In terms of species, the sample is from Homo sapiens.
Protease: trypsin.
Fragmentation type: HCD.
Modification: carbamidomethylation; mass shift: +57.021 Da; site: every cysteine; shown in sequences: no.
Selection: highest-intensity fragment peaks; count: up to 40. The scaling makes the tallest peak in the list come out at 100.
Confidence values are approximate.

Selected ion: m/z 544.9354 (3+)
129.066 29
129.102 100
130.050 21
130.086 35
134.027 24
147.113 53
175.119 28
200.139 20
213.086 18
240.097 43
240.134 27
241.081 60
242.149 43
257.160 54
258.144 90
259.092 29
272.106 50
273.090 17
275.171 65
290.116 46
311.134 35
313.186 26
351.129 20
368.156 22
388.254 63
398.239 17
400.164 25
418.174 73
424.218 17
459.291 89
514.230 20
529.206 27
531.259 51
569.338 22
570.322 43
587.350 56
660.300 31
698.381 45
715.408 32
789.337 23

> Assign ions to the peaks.
147.113 y1, 275.171 y2, 388.254 y3, 459.291 y4, 587.350 y5, 715.408 y6, 418.174 b3, 531.259 b4, 660.300 b5, 789.337 b6, 129.102 y1-H2O, 130.086 y1-NH3, 257.160 y2-H2O, 258.144 y2-NH3, 570.322 y5-NH3, 698.381 y6-NH3, 272.106 b2-NH3, 400.164 b3-H2O, 514.230 b4-NH3, 241.081 int. EE-H2O, 242.149 int. LQ, 259.092 int. EE, 313.186 int. QAL

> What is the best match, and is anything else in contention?
CKQ[Deamidated]LEEEQQALQK, secure, 99%

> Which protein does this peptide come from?
Tropomyosin beta chain (TPM2, P07951), residues 36 to 48.

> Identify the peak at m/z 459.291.
The peak at m/z 459.291 is the ion y4, which here means the last 4 residues (ALQK), charge 1+.

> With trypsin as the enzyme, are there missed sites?
1, on the C-terminal side of K2.